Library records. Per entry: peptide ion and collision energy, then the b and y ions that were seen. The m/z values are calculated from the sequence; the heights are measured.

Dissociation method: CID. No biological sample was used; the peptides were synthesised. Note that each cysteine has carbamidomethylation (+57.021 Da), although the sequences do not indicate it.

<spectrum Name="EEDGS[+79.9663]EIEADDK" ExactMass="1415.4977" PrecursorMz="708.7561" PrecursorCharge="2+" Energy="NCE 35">
<data>
<p mz="259.0925" intensity="50" ann="b2"/>
<p mz="262.1397" intensity="320" ann="y2"/>
<p mz="345.6689" intensity="20" ann="y6++"/>
<p mz="374.1194" intensity="10" ann="b3"/>
<p mz="377.1667" intensity="330" ann="y3"/>
<p mz="431.1409" intensity="20" ann="b4"/>
<p mz="448.2038" intensity="659" ann="y4"/>
<p mz="493.6893" intensity="20" ann="y8++"/>
<p mz="522.2001" intensity="70" ann="y9++"/>
<p mz="577.2464" intensity="999" ann="y5"/>
<p mz="579.7136" intensity="100" ann="y10++"/>
<p mz="598.1392" intensity="40" ann="b5"/>
<p mz="644.2349" intensity="230" ann="y11++"/>
<p mz="690.3304" intensity="809" ann="y6"/>
<p mz="819.3730" intensity="100" ann="y7"/>
<p mz="840.2659" intensity="50" ann="b7"/>
<p mz="969.3085" intensity="30" ann="b8"/>
<p mz="986.3714" intensity="60" ann="y8"/>
<p mz="1040.3456" intensity="40" ann="b9"/>
<p mz="1043.3928" intensity="80" ann="y9"/>
<p mz="1155.3726" intensity="110" ann="b10"/>
<p mz="1158.4198" intensity="150" ann="y10"/>
<p mz="1270.3995" intensity="30" ann="b11"/>
</data>
</spectrum>

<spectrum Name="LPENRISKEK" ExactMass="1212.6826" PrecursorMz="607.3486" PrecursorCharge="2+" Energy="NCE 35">
<data>
<p mz="211.1441" intensity="30" ann="b2"/>
<p mz="276.1554" intensity="80" ann="y2"/>
<p mz="305.6690" intensity="20" ann="b5++"/>
<p mz="340.1867" intensity="40" ann="b3"/>
<p mz="404.2504" intensity="60" ann="y3"/>
<p mz="405.7271" intensity="10" ann="b7++"/>
<p mz="437.7589" intensity="200" ann="y7++"/>
<p mz="454.2296" intensity="20" ann="b4"/>
<p mz="469.7745" intensity="150" ann="b8++"/>
<p mz="491.2824" intensity="80" ann="y4"/>
<p mz="502.2802" intensity="120" ann="y8++"/>
<p mz="534.2958" intensity="739" ann="b9++"/>
<p mz="550.8066" intensity="999" ann="y9++"/>
<p mz="610.3307" intensity="20" ann="b5"/>
<p mz="723.4148" intensity="100" ann="b6"/>
<p mz="760.4676" intensity="50" ann="y6"/>
<p mz="810.4468" intensity="90" ann="b7"/>
<p mz="874.5105" intensity="140" ann="y7"/>
<p mz="938.5418" intensity="410" ann="b8"/>
<p mz="1003.5531" intensity="80" ann="y8"/>
<p mz="1067.5844" intensity="210" ann="b9"/>
<p mz="1100.6058" intensity="20" ann="y9"/>
</data>
</spectrum>

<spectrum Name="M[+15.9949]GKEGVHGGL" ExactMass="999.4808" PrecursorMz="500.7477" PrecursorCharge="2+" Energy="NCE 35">
<data>
<p mz="205.0641" intensity="59" ann="b2"/>
<p mz="246.1448" intensity="118" ann="y3"/>
<p mz="309.6494" intensity="29" ann="b6++"/>
<p mz="333.1591" intensity="88" ann="b3"/>
<p mz="334.6718" intensity="88" ann="y7++"/>
<p mz="378.1789" intensity="940" ann="b7++"/>
<p mz="383.2037" intensity="617" ann="y4"/>
<p mz="398.7192" intensity="294" ann="y8++"/>
<p mz="406.6896" intensity="999" ann="b8++"/>
<p mz="427.2299" intensity="176" ann="y9++"/>
<p mz="435.2003" intensity="852" ann="b9++"/>
<p mz="462.2017" intensity="323" ann="b4"/>
<p mz="482.2722" intensity="500" ann="y5"/>
<p mz="519.2231" intensity="59" ann="b5"/>
<p mz="539.2936" intensity="235" ann="y6"/>
<p mz="618.2916" intensity="411" ann="b6"/>
<p mz="668.3362" intensity="441" ann="y7"/>
<p mz="755.3505" intensity="353" ann="b7"/>
<p mz="796.4312" intensity="88" ann="y8"/>
<p mz="853.4526" intensity="118" ann="y9"/>
<p mz="869.3934" intensity="29" ann="b9"/>
</data>
</spectrum>

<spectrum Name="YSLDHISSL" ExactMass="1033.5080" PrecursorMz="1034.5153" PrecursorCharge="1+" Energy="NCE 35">
<data>
<p mz="479.2137" intensity="30" ann="b4"/>
<p mz="556.3090" intensity="110" ann="y5"/>
<p mz="616.2725" intensity="300" ann="b5"/>
<p mz="671.3359" intensity="40" ann="y6"/>
<p mz="729.3566" intensity="999" ann="b6"/>
<p mz="784.4199" intensity="50" ann="y7"/>
<p mz="816.3887" intensity="300" ann="b7"/>
<p mz="871.4520" intensity="20" ann="y8"/>
<p mz="903.4207" intensity="290" ann="b8"/>
</data>
</spectrum>

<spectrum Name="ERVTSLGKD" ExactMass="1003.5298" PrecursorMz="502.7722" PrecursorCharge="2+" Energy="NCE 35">
<data>
<p mz="243.6372" intensity="20" ann="b4++"/>
<p mz="262.1397" intensity="70" ann="y2"/>
<p mz="286.1510" intensity="40" ann="b2"/>
<p mz="319.1612" intensity="120" ann="y3"/>
<p mz="385.2194" intensity="30" ann="b3"/>
<p mz="432.2453" intensity="50" ann="y4"/>
<p mz="436.2534" intensity="340" ann="b8++"/>
<p mz="438.2509" intensity="400" ann="y8++"/>
<p mz="486.2671" intensity="130" ann="b4"/>
<p mz="519.2773" intensity="40" ann="y5"/>
<p mz="573.2991" intensity="90" ann="b5"/>
<p mz="620.3250" intensity="40" ann="y6"/>
<p mz="686.3832" intensity="709" ann="b6"/>
<p mz="719.3934" intensity="50" ann="y7"/>
<p mz="743.4046" intensity="999" ann="b7"/>
<p mz="871.4996" intensity="50" ann="b8"/>
</data>
</spectrum>

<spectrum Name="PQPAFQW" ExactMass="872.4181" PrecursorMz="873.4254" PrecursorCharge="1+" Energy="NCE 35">
<data>
<p mz="333.1557" intensity="30" ann="y2"/>
<p mz="394.2085" intensity="30" ann="b4"/>
<p mz="480.2242" intensity="20" ann="y3"/>
<p mz="541.2769" intensity="130" ann="b5"/>
<p mz="648.3140" intensity="999" ann="y5"/>
<p mz="669.3355" intensity="220" ann="b6"/>
</data>
</spectrum>

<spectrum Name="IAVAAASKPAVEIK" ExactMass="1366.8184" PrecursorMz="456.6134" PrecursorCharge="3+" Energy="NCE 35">
<data>
<p mz="185.1284" intensity="90" ann="b2"/>
<p mz="260.1969" intensity="30" ann="y2"/>
<p mz="284.1969" intensity="20" ann="b3"/>
<p mz="328.7025" intensity="30" ann="y6++"/>
<p mz="356.7213" intensity="10" ann="b8++"/>
<p mz="471.7846" intensity="40" ann="y9++"/>
<p mz="507.3031" intensity="90" ann="y10++"/>
<p mz="542.8217" intensity="230" ann="y11++"/>
<p mz="592.3559" intensity="999" ann="y12++"/>
<p mz="627.8745" intensity="220" ann="y13++"/>
<p mz="656.3978" intensity="40" ann="y6"/>
</data>
</spectrum>

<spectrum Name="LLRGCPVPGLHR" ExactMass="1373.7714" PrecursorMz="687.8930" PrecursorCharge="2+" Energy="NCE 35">
<data>
<p mz="227.1754" intensity="60" ann="b2"/>
<p mz="312.1779" intensity="60" ann="y2"/>
<p mz="339.7059" intensity="20" ann="y6++"/>
<p mz="349.1943" intensity="10" ann="b6++"/>
<p mz="383.2765" intensity="180" ann="b3"/>
<p mz="388.2323" intensity="20" ann="y7++"/>
<p mz="398.7285" intensity="30" ann="b7++"/>
<p mz="425.2619" intensity="40" ann="y3"/>
<p mz="440.2980" intensity="60" ann="b4"/>
<p mz="447.2549" intensity="30" ann="b8++"/>
<p mz="468.2476" intensity="30" ann="y8++"/>
<p mz="475.7657" intensity="30" ann="b9++"/>
<p mz="482.2834" intensity="60" ann="y4"/>
<p mz="496.7584" intensity="40" ann="y9++"/>
<p mz="532.3077" intensity="40" ann="b10++"/>
<p mz="574.8089" intensity="100" ann="y10++"/>
<p mz="579.3362" intensity="679" ann="y5"/>
<p mz="600.3286" intensity="230" ann="b5"/>
<p mz="631.3510" intensity="110" ann="y11++"/>
<p mz="678.4045" intensity="999" ann="y6"/>
<p mz="697.3814" intensity="30" ann="b6"/>
<p mz="775.4573" intensity="709" ann="y7"/>
<p mz="796.4498" intensity="639" ann="b7"/>
<p mz="893.5026" intensity="20" ann="b8"/>
<p mz="935.4880" intensity="120" ann="y8"/>
<p mz="950.5240" intensity="90" ann="b9"/>
<p mz="992.5095" intensity="659" ann="y9"/>
<p mz="1063.6082" intensity="370" ann="b10"/>
<p mz="1200.6670" intensity="839" ann="b11"/>
</data>
</spectrum>

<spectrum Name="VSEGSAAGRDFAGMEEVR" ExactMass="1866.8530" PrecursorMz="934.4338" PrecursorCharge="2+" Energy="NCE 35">
<data>
<p mz="274.1874" intensity="90" ann="y2"/>
<p mz="403.2299" intensity="100" ann="y3"/>
<p mz="408.2039" intensity="30" ann="b9++"/>
<p mz="460.2038" intensity="10" ann="b5"/>
<p mz="465.7174" intensity="20" ann="b10++"/>
<p mz="527.2371" intensity="20" ann="y9++"/>
<p mz="531.2409" intensity="20" ann="b6"/>
<p mz="532.2725" intensity="50" ann="y4"/>
<p mz="539.2516" intensity="30" ann="b11++"/>
<p mz="574.7702" intensity="20" ann="b12++"/>
<p mz="602.2780" intensity="20" ann="b7"/>
<p mz="603.2809" intensity="20" ann="b13++"/>
<p mz="605.2877" intensity="50" ann="y10++"/>
<p mz="633.7984" intensity="40" ann="y11++"/>
<p mz="659.2995" intensity="50" ann="b8"/>
<p mz="663.3130" intensity="70" ann="y5"/>
<p mz="669.3170" intensity="50" ann="y12++"/>
<p mz="704.8355" intensity="80" ann="y13++"/>
<p mz="720.3345" intensity="170" ann="y6"/>
<p mz="733.3224" intensity="40" ann="b15++"/>
<p mz="748.3516" intensity="60" ann="y14++"/>
<p mz="776.8622" intensity="999" ann="y15++"/>
<p mz="791.3716" intensity="160" ann="y7"/>
<p mz="797.8438" intensity="60" ann="b16++"/>
<p mz="815.4006" intensity="140" ann="b9"/>
<p mz="841.3835" intensity="130" ann="y16++"/>
<p mz="847.3779" intensity="50" ann="b17++"/>
<p mz="884.8996" intensity="140" ann="y17++"/>
<p mz="938.4400" intensity="130" ann="y8"/>
<p mz="1053.4669" intensity="210" ann="y9"/>
<p mz="1077.4960" intensity="120" ann="b11"/>
<p mz="1148.5331" intensity="90" ann="b12"/>
<p mz="1205.5546" intensity="90" ann="b13"/>
<p mz="1209.5681" intensity="20" ann="y10"/>
<p mz="1266.5896" intensity="10" ann="y11"/>
<p mz="1336.5950" intensity="90" ann="b14"/>
<p mz="1337.6267" intensity="50" ann="y12"/>
<p mz="1408.6638" intensity="30" ann="y13"/>
<p mz="1465.6376" intensity="220" ann="b15"/>
<p mz="1594.6802" intensity="440" ann="b16"/>
<p mz="1693.7487" intensity="110" ann="b17"/>
</data>
</spectrum>

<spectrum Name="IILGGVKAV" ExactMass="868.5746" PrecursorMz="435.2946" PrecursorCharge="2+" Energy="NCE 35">
<data>
<p mz="189.1234" intensity="50" ann="y2"/>
<p mz="227.1754" intensity="430" ann="b2"/>
<p mz="317.2183" intensity="20" ann="y3"/>
<p mz="322.2105" intensity="100" ann="y7++"/>
<p mz="340.2595" intensity="120" ann="b3"/>
<p mz="341.2365" intensity="30" ann="b7++"/>
<p mz="376.7551" intensity="30" ann="b8++"/>
<p mz="378.7525" intensity="10" ann="y8++"/>
<p mz="397.2809" intensity="40" ann="b4"/>
<p mz="416.2867" intensity="20" ann="y4"/>
<p mz="473.3082" intensity="80" ann="y5"/>
<p mz="530.3297" intensity="300" ann="y6"/>
<p mz="553.3708" intensity="30" ann="b6"/>
<p mz="643.4138" intensity="999" ann="y7"/>
<p mz="681.4658" intensity="100" ann="b7"/>
<p mz="752.5029" intensity="50" ann="b8"/>
<p mz="756.4978" intensity="20" ann="y8"/>
</data>
</spectrum>